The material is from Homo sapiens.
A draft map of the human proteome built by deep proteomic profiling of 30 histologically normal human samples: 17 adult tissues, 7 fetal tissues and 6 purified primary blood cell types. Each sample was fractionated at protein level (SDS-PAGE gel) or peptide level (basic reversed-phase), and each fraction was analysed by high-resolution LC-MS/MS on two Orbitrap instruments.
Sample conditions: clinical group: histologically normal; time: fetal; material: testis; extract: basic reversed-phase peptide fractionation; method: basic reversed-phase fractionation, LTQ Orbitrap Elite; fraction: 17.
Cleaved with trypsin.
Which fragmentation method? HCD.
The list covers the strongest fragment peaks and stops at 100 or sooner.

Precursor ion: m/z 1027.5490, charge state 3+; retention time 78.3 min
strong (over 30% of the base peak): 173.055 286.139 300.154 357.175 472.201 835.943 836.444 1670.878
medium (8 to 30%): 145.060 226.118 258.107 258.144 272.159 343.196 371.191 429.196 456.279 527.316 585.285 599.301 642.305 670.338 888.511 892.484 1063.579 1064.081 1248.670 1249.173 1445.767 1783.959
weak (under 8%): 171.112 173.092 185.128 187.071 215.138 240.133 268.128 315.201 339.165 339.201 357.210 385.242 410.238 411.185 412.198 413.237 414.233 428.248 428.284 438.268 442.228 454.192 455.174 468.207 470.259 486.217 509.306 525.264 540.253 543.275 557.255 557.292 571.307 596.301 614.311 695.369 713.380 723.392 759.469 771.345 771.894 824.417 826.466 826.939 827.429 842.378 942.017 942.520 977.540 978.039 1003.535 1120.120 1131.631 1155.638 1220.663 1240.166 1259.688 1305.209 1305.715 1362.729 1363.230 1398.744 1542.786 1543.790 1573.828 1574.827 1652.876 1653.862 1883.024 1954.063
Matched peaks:
759.469 y6
888.511 y7 +E
1003.535 y8 +D
1131.631 y9 +K
1259.688 y10 +Q
1445.767 y11 +W
723.392 y11^2
1573.828 y12 +Q
1670.878 y13 +P
835.943 y13^2
1783.959 y14 +I
892.484 y14^2
1883.024 y15 +V
942.017 y15^2
1954.063 y16 +A
977.540 y16^2
1063.579 y18^2 +AT
1120.120 y19^2 +L
1155.638 y20^2 +A
1248.670 y22^2 +GE
1305.209 y23^2 +L
1362.729 y24^2 +D
173.055 b1 +(+43.01)-E
286.139 b2 +I
357.175 b3 +A
472.201 b4 +D
585.285 b5 +L
642.305 b6 +G
771.345 b7 +E
842.378 b8 +A
1652.876 y13-H2O
1653.862 y13-NH3
826.939 y13-H2O^2
827.429 y13-NH3^2
1240.166 y22-NH3^2
268.128 b2-H2O
339.165 b3-H2O
454.192 b4-H2O
145.060 a1
258.144 a2
557.292 a5
614.311 a6
171.112 internal-LG
173.092 internal-AT
185.128 internal-IA
187.071 internal-AD
215.138 internal-TL
226.118 internal-PQ
258.107 internal-GEA
272.159 internal-TAV
300.154 internal-IAD
339.201 internal-IPQ
343.196 internal-ATAV
357.210 internal-ALAT
371.191 internal-LGEA
385.242 internal-TAVI
412.198 internal-PQW
413.237 internal-IADL
438.268 internal-VIPQ
540.253 internal-PQWQ
836.444 y13^2+i
942.520 y15^2+i
978.039 y16^2+i
1064.081 y18^2+i
1249.173 y22^2+i
1305.715 y23^2+i
1363.230 y24^2+i
1574.827 y12+i
Call: (+43.01)-EIADLGEALATAVIPQWQKDELRETLK - very high, 99%
Elemental formula: C136H222N36O45
Monoisotopic mass: 3079.6190 Da
Mass error: +2.0 ppm
Explained intensity: 84%
Bond coverage: 20 of 26
Protein: Alanine--tRNA ligase, cytoplasmic (AARS1, P49588)
Protein positions: 794-820
Neutral mass: 3079.625 Da